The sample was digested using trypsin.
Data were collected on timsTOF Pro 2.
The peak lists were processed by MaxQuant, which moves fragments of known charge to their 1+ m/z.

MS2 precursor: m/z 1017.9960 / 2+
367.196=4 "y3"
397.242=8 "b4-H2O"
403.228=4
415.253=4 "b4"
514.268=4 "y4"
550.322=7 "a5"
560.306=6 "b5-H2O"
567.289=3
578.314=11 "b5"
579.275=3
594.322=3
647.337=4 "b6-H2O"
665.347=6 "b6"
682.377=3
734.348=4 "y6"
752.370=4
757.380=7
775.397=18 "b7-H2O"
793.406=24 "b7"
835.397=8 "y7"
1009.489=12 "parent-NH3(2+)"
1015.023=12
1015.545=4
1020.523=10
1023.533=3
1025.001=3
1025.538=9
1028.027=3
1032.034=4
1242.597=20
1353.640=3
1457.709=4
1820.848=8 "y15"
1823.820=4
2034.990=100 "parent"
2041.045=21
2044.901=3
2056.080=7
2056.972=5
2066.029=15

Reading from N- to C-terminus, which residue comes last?
The residue is lysine (K).

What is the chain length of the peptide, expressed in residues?
A total of 17 residues.

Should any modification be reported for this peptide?
No, nothing to report.

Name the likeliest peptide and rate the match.
* TLSLYSQPFYTGYFGYK (very high)